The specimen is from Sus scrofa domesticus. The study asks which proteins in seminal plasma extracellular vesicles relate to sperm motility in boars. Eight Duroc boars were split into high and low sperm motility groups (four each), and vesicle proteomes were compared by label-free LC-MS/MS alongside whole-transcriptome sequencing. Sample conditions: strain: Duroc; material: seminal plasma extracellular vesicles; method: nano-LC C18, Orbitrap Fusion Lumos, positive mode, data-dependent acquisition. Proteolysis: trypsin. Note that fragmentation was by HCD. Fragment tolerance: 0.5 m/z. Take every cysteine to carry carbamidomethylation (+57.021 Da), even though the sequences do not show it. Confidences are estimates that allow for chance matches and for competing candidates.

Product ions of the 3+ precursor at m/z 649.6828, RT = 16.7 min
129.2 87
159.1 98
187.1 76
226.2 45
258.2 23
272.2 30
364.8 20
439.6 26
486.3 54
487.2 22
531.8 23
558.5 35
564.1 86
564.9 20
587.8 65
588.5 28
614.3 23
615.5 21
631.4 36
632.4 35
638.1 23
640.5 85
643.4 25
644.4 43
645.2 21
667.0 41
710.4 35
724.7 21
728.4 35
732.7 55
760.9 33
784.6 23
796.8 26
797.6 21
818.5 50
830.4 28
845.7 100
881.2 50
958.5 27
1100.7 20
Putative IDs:
1. SVAPKNSYAATENKTLPR, probability 99%
Monoisotopic mass: 1946.0221 Da
Precursor mass error: +2.3 ppm
Backbone bonds with an ion: 10 of 17
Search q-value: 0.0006
Residues the ladder does not order: S1-V2, N6-Y8, T11-E12, T15-L16, P17-R18
Assignments: 272.2 y2; 486.3 y4; 614.3 y5; 728.4 y6; 364.8 y6(2+); 958.5 y8; 1100.7 y10; 732.7 y13(2+); 796.8 y14(2+); 531.8 y14(3+); 845.7 y15(2+); 564.1 y15(3+); 881.2 y16(2+); 587.8 y16(3+); 187.1 b2; 258.2 b3; 830.4 b8-NH3; 159.1 a2; 667.0 y12-H2O(2+) or b13(2+); 487.2 y4 13C